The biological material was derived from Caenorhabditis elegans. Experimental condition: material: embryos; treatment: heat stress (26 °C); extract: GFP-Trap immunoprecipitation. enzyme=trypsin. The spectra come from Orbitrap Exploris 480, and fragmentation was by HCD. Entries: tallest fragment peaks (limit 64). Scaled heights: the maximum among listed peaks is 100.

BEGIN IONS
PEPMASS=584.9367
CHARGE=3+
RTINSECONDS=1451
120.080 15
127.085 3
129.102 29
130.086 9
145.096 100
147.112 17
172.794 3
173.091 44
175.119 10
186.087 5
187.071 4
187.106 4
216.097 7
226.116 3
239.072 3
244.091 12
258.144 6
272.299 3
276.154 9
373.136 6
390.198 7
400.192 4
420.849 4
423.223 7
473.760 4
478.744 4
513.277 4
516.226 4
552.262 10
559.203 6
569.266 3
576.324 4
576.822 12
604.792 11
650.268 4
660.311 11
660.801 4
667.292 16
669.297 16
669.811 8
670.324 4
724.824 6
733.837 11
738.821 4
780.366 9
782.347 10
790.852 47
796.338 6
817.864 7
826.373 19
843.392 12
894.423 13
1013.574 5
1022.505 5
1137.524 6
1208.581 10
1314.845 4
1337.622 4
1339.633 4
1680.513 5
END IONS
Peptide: TANEEADKNLDEFEK, 99%
Modified residues: none
Molecular formula: C73H113N19O31
Calculated mass: 1751.7850 Da
Precursor error: +1.9 ppm
Share of listed intensity explained: 76%
Protein match: Structural maintenance of chromosomes protein 4 (smc-4, Q20060)
Protein's organism: Caenorhabditis elegans
Ion assignments: 145.096: a2, 790.852: y13^2, 173.091: b2, 129.102: y1-18, 826.373: y14^2, 147.112: y1, 667.292: y5, 120.080: imm(F), 894.423: y7, 244.091: int. NE, 733.837: y12^2, 604.792: y10^2, 660.311: y11-18^2, 782.347: y13-17^2, 1208.581: y10, 552.262: y4, 276.154: y2, 130.086: y1-17, 780.366: y6, 423.223: y3, 817.864: y14-17^2, 216.097: int. NE-28, 1137.524: y9, 258.144: y2-18, 724.824: y12-18^2, 373.136: int. NEE, 186.087: int. AN, 1022.505: y8, 1337.622: y11, 650.268: y5-17, 660.801: y11-17^2, 187.071: int. AD, 569.266: y9^2